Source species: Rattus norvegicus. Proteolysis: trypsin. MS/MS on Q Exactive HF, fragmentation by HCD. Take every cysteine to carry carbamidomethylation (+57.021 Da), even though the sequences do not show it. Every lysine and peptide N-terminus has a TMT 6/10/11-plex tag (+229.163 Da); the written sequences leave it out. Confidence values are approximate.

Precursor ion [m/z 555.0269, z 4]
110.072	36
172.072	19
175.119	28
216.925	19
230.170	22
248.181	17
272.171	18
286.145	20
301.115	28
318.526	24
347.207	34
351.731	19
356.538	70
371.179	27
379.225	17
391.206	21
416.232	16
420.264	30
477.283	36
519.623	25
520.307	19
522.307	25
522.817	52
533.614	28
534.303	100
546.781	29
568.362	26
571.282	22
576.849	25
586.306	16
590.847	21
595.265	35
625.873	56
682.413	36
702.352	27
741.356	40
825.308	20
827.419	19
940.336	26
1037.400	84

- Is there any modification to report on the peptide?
  No, none.

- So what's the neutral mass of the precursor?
  Multiplying (m/z − 1.00728) by 4 gives a neutral mass of 2216.078 Da.

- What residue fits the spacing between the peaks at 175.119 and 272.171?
  The distance between the peaks is 97.052, which fits the residue mass of proline (P), 97.053.

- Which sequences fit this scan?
  KDHNNLPDDDYCPR
Certainty: near certain
Also possible: none

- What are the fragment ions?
  175.119	y1
272.171	y2
595.265	y4
940.336	y7
1037.400	y8
351.731	b2++
420.264	b3++
477.283	b4++
318.526	b4+++
534.303	b5++
356.538	b5+++
590.847	b6++
110.072	Imm-H
230.170	tag ion

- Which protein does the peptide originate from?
  Tyrosine-protein kinase BAZ1B (Baz1b, A6J0E2), residues 940 to 953.